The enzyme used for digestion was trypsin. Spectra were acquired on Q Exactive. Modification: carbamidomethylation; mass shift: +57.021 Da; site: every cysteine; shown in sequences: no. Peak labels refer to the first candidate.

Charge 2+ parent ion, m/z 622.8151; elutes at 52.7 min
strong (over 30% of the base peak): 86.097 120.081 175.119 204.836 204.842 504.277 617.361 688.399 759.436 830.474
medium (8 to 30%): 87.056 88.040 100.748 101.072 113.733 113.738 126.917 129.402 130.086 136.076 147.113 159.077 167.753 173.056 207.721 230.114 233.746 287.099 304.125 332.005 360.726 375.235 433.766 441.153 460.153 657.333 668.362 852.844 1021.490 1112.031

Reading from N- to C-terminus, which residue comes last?
Arginine (R).

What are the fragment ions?
175.119  y1
375.235  y3
504.277  y4
617.361  y5
688.399  y6
759.436  y7
830.474  y8
173.056  b2
287.099  b3
88.040  a1
86.097  imm. L/I
87.056  imm. N
101.072  imm. Q

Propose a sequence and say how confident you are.
1. DGNQAAAIESLR, 99%

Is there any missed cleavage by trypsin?
Missed sites: 0.

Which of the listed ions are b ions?
b2 and b3.